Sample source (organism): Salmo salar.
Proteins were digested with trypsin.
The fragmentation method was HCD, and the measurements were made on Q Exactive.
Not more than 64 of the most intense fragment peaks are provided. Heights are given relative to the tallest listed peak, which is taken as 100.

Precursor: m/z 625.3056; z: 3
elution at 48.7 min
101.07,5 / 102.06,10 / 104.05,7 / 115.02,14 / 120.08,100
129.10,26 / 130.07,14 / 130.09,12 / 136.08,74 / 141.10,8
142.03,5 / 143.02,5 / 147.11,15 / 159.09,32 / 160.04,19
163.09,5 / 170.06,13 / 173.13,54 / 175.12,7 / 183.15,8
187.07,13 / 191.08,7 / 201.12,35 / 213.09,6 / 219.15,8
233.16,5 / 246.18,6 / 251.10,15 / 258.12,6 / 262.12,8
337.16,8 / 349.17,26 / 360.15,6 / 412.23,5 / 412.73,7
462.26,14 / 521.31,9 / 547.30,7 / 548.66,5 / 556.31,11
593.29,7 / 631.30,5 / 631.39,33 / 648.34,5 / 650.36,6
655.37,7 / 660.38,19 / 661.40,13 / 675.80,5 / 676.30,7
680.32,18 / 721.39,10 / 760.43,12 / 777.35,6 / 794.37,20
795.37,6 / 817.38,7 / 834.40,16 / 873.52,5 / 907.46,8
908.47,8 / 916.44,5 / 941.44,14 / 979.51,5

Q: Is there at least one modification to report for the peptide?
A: The answer is no.

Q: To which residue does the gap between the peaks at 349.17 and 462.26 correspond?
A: A gap of 113.09 fits leucine or isoleucine (L/I), residue mass 113.08.

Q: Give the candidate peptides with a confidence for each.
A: DYKQLGEVFNSMISDK (confidence 99%)

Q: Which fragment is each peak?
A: [(120.08, "Imm-F"), (136.08, "Imm-Y"), (173.13, "int(IS-CO)"), (201.12, "int(IS)"), (129.10, "y(1)-H2O"), (349.17, "y(3)"), (794.37, "y(7)"), (680.32, "y(6)"), (834.40, "b(7)"), (147.11, "y(1)"), (251.10, "a(2)"), (941.44, "y(8)"), (462.26, "y(4)"), (187.07, "int(GE)"), (130.09, "y(1)-NH3"), (102.06, "Imm-E"), (262.12, "int(FN)"), (104.05, "Imm-M"), (817.38, "b(7)-NH3"), (593.29, "y(5)"), (777.35, "y(7)-NH3"), (916.44, "b(8)-NH3"), (631.30, "b(5)-NH3"), (648.34, "b(5)"), (101.07, "Imm-Q")]

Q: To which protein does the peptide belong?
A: C3/C5 convertase (si:ch1073-280e3.1, A0A1S3NRD5), residues 486 to 501.

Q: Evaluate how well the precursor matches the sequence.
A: With a calculated m/z of 625.3049, the error comes to +1.2 ppm.

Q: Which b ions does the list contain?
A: b5 and b7.